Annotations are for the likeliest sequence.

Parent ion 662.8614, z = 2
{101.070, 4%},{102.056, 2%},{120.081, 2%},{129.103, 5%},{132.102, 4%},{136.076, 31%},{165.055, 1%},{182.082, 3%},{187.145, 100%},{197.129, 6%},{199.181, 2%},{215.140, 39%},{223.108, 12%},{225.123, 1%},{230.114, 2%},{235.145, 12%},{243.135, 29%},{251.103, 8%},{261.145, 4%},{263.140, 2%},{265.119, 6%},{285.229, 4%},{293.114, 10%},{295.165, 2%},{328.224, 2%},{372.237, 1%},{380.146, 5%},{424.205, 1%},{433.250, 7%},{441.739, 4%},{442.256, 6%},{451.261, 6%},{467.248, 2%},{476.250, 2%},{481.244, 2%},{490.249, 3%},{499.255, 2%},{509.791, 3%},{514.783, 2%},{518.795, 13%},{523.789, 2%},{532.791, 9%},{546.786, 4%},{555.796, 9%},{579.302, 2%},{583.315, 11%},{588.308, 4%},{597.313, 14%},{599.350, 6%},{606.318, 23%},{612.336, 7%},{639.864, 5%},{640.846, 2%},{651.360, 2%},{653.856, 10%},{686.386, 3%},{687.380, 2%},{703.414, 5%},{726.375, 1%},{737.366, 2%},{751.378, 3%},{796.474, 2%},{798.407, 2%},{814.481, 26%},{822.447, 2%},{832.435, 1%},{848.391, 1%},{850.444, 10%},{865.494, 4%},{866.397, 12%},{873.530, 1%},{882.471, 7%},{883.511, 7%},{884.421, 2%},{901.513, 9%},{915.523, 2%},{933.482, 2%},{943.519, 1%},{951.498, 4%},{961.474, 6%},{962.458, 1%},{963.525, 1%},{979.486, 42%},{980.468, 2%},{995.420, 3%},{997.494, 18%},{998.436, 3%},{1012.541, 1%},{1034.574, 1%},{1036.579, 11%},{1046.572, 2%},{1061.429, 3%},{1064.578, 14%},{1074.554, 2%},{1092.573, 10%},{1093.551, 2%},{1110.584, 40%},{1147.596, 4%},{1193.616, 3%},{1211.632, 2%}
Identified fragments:
132.102	y1 +L
261.145	y2 +E
424.205	y3 +Y
726.375	y6 +SKS
882.471	y7 +R
441.739	y7++
997.494	y8 +D
499.255	y8++
1110.584	y9 +L
555.796	y9++
612.336	y10++ +L
215.140	b2 +TL
328.224	b3 +L
599.350	b5 +DR
686.386	b6 +S
814.481	b7 +K
901.513	b8 +S
451.261	b8++
1064.578	b9 +Y
532.791	b9++
1193.616	b10 +E
597.313	b10++
243.135	y2-H2O
979.486	y8-H2O
980.468	y8-NH3
490.249	y8-H2O++
1092.573	y9-H2O
1093.551	y9-NH3
546.786	y9-H2O++
197.129	b2-H2O
796.474	b7-H2O
442.256	b8-H2O++
1046.572	b9-H2O
523.789	b9-H2O++
588.308	b10-H2O++
187.145	a2
1036.579	a9
653.856	precursor-H2O++
223.108	int SY-CO
251.103	int SY
265.119	int YE-CO
293.114	int YE
372.237	int RSK
380.146	int SYE
102.056	imm(E)
136.076	imm(Y)
Match: TLLDRSKSYEL - secure
Intensity explained: 73% | Cleavages seen: 10 of 10 | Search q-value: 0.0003 | Species: Homo sapiens | Residues whose order the peaks leave open: none

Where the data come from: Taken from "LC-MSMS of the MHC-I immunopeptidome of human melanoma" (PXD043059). The biological source of the sample is Homo sapiens. Conditions of this sample: extract: MHC class I immunoprecipitated peptides. The samples were not digested with a protease. Mass spectrometer: orbitrap.